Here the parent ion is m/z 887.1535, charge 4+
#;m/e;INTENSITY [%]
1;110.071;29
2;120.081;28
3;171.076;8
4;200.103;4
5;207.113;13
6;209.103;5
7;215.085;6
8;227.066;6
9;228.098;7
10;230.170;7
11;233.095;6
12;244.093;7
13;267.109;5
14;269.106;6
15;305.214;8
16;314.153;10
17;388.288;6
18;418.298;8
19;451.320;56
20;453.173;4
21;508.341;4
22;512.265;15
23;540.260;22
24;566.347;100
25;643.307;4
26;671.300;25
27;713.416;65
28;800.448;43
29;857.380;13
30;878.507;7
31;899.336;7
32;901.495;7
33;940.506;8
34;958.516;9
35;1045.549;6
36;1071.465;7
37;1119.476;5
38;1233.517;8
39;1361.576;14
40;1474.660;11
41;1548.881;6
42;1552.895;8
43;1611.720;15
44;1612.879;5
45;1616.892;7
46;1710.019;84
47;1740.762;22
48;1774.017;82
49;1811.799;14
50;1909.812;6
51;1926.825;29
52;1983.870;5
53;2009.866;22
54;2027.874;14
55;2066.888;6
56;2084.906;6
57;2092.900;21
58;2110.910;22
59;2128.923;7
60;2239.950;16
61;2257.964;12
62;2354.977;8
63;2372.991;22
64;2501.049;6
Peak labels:
* 451.320 = y1 +K[TMTpro]
* 566.347 = y2 +D
* 713.416 = y3 +F
* 800.448 = y4 +S
* 901.495 = y5 +T
* 958.516 = y6 +G
* 1045.549 = y7 +S
* 233.095 = b2 +MT
* 540.260 = b5 +VAH
* 671.300 = b6 +M
* 857.380 = b7 +W
* 1119.476 = b9 +FD
* 1233.517 = b10 +N
* 1361.576 = b11 +Q
* 1474.660 = b12 +I
* 1611.720 = b13 +H
* 1740.762 = b14 +E
* 1811.799 = b15 +A
* 1926.825 = b16 +D
* 2027.874 = b17 +T
* 2128.923 = b18 +T
* 2257.964 = b19 +E
* 2372.991 = b20 +D
* 2501.049 = b21 +Q
* 940.506 = y6-H2O
* 215.085 = b2-H2O
* 314.153 = b3-H2O
* 1909.812 = b16-NH3
* 2009.866 = b17-H2O
* 2110.910 = b18-H2O
* 2239.950 = b19-H2O
* 2354.977 = b20-H2O
* 512.265 = a5
* 643.307 = a6
* 209.103 = internal AH
* 244.093 = internal DQ
* 267.109 = internal HE
* 269.106 = internal HM
* 453.173 = internal HEAD
* 110.071 = immonium H
* 120.081 = immonium F
* 305.214 = intact tag
Candidate sequences:
1) MTVAHMWFDNQIHEADTTEDQSGTSFDK[TMTpro] (near certain)
Chemical formula: C146[13C]7H226N38[15N]2O53S2; Theoretical neutral mass: 3544.5836 Da; Intensity explained: 70%; Bond coverage: 23 of 27; Taxon: Rattus norvegicus; Residues whose order the peaks leave open: M1-T2, V3-H5, F8-D9

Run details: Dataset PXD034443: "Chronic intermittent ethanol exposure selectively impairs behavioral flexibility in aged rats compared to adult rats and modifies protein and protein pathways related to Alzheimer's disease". The analysed material came from Rattus norvegicus. Experimental condition: material: hippocampus; time: aged (70 weeks old at start); tmt mix: ethanol gavage and water gavage rats; fraction: 16. The proteins had been digested by trypsin. The spectra were recorded on Q Exactive HF.